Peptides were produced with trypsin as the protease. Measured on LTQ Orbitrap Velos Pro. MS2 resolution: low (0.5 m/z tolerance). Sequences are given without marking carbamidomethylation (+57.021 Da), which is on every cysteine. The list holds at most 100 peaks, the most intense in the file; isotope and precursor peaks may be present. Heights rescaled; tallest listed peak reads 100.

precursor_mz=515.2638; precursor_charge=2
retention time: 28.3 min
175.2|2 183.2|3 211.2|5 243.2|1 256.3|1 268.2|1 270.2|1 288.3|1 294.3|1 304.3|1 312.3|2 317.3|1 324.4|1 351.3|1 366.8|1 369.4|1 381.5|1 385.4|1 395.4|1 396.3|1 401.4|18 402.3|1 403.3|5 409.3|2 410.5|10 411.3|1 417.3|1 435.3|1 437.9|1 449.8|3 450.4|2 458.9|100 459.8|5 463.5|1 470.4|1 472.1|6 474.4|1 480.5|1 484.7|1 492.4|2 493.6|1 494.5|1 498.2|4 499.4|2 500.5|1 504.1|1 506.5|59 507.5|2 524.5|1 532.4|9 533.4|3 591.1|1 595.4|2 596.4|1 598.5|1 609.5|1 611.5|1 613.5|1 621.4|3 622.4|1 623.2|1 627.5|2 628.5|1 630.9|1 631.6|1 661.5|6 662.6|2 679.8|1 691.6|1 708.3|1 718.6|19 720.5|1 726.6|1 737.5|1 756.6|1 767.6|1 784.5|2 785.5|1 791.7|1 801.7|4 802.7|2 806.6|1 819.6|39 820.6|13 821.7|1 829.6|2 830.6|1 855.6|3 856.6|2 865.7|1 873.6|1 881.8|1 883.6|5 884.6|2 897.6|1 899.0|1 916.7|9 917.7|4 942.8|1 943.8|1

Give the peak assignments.
y3 +VER at 403.3 | y4 +E at 532.4 | y5 +E at 661.5 | y6 +G at 718.6 | y7 +T at 819.6 | y7++ at 410.5 | y8 +P at 916.7 | y8++ at 458.9 | b2 +LP at 211.2 | b3 +T at 312.3 | b6 +GEE at 627.5 | b8 +VE at 855.6 | y7-H2O at 801.7 | y7-H2O++ at 401.4 | a2 at 183.2 | precursor-H2O++ at 506.5 | y4 13C at 533.4 | b6 13C at 628.5 | y5 13C at 662.6 | y7 13C at 820.6 | b8 13C at 856.6 | y8 13C at 917.7

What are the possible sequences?
LPTGEEVER
P(correct): 0.99

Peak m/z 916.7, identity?
The annotation at m/z 916.7 is y8, which stands for the last 8 residues (PTGEEVER), charge 1+.

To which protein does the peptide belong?
Elongation factor G (fusA, Q6MU82, Mycoplasma mycoides), residues 291 to 299.